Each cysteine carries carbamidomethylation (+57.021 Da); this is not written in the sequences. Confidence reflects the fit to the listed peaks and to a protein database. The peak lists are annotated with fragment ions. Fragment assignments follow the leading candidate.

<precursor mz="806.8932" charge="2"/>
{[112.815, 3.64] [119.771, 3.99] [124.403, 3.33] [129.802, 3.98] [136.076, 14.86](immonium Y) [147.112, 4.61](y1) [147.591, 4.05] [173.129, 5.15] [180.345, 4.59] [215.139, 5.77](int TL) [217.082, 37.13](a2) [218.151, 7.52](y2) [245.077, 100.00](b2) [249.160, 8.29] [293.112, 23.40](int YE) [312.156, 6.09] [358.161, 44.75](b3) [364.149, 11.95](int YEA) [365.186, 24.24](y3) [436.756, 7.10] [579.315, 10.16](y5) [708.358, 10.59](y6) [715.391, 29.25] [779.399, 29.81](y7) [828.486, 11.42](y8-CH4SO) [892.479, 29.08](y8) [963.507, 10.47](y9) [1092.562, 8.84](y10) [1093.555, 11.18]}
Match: DELYEALAETLM[Oxidation]AK (prob. 0.99)
Mods: oxidation on M12
Chemical formula: C70H113N15O26S
Calculated monoisotopic mass: 1611.7702 Da
Error: +1.0 ppm
Stretches of unproven order: D1-E2, T10-L11

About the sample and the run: The biological material was derived from Homo sapiens. Fragment ions were generated by HCD.